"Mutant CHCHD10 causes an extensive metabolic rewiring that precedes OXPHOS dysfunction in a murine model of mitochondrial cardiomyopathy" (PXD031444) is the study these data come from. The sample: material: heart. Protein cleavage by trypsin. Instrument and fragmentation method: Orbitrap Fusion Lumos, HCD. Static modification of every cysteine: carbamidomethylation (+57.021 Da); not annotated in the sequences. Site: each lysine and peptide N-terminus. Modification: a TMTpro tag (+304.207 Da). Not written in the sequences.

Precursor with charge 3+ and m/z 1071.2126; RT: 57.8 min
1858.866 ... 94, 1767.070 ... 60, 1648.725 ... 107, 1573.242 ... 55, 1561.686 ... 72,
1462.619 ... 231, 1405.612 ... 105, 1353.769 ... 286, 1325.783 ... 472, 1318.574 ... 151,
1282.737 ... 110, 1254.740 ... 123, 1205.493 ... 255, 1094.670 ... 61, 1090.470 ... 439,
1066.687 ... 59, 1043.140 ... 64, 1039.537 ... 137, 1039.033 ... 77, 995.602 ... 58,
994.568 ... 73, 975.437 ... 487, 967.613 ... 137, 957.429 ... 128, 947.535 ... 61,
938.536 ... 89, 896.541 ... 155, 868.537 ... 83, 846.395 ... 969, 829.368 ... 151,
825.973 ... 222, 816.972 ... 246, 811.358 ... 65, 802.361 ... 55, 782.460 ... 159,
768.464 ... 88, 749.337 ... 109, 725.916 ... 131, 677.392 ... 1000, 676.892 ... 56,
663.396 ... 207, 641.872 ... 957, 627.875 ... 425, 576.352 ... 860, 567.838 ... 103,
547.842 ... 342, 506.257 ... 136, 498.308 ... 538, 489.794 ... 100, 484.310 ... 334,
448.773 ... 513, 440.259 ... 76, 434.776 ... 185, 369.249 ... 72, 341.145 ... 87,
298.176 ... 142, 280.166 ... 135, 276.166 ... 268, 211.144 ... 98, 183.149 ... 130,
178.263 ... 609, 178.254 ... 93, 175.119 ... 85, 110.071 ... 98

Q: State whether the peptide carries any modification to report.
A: No modifications to list.

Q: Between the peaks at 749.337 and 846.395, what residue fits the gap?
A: A gap of 97.058 fits proline (P), residue mass 97.053.

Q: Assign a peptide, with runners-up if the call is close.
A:
- RLGQHVVGMAPLSVGSLDDEPGGETETR: 90%

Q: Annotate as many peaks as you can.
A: 110.071 -> H immonium, 175.119 -> y1, 183.149 -> internal-PL-CO, 211.144 -> internal-PL, 276.166 -> y2, 280.166 -> internal-PLS-H2O, 298.176 -> internal-PLS, 341.145 -> internal-EPGG, 440.259 -> b5-NH3++, 448.773 -> b5++, 489.794 -> b6-NH3++, 498.308 -> b6++, 506.257 -> y4, 547.842 -> b7++, 567.838 -> b8-NH3++, 576.352 -> b8++, 641.872 -> b9++, 677.392 -> b10++, 725.916 -> b11++, 749.337 -> y7, 782.460 -> b12++, 816.972 -> b13-H2O++, 825.973 -> b13++, 829.368 -> y8-NH3, 846.395 -> y8, 868.537 -> a5, 896.541 -> b5, 938.536 -> b16-H2O++, 947.535 -> b16++, 957.429 -> y9-H2O, 967.613 -> a6, 975.437 -> y9, 995.602 -> b6, 1066.687 -> a7, 1090.470 -> y10, 1094.670 -> b7, 1205.493 -> y11, 1254.740 -> a9, 1282.737 -> b9, 1318.574 -> y12, 1325.783 -> a10, 1353.769 -> b10, 1405.612 -> y13, 1462.619 -> y14, 1561.686 -> y15, 1648.725 -> y16, 1858.866 -> y18

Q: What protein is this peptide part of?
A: Elongation factor Ts, mitochondrial (Tsfm, Q9CZR8), residues 254 to 281.